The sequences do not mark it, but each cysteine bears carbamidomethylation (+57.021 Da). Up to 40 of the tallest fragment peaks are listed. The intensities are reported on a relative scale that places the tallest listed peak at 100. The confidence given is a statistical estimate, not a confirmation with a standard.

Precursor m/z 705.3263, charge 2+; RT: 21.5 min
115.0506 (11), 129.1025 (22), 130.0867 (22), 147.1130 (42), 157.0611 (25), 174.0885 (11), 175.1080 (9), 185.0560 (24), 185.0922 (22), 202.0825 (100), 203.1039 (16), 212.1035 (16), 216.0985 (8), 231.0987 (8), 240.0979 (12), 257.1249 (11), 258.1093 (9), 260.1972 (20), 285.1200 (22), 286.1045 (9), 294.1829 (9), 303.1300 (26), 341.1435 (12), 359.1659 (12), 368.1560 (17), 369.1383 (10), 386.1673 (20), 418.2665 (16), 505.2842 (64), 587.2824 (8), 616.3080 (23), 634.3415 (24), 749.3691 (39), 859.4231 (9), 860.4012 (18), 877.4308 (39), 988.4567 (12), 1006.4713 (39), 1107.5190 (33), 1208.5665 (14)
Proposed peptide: SNTTEQDESGTIK (secure, 99%)
Mods: none; Monoisotopic mass: 1408.6318 Da; Matched intensity: 75%; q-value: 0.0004; Source protein: Lipid scramblase CLPTM1L (CELE_T13H5.8, Q95QB1); Location: 547-559; Precursor neutral mass: 1408.638 Da; Order not fixed by the main ion series: S1-N2, E8-S9, G10-T11
Annotation:
y1-H2O 129.1025
y1-NH3 130.0867
y1 147.1130
a2 174.0885
TT-CO internal 175.1080
b2-NH3 185.0560
TT-H2O internal 185.0922
b2 202.0825
TT internal 203.1039
NT internal 216.0985
TE internal 231.0987
EQ-H2O internal 240.0979
EQ internal 258.1093
y2 260.1972
b3-H2O 285.1200
b3-NH3 286.1045
b3 303.1300
b4-H2O 386.1673
y4 418.2665
y6 634.3415
y7 749.3691
y8-H2O 859.4231
y8-NH3 860.4012
y8 877.4308
y9-H2O 988.4567
y9 1006.4713
y10 1107.5190
y11 1208.5665

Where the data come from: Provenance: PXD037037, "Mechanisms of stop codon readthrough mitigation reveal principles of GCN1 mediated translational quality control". Species in the dataset: Caenorhabditis elegans and Homo sapiens. Digestion: trypsin. These are HCD spectra acquired on Q Exactive HF.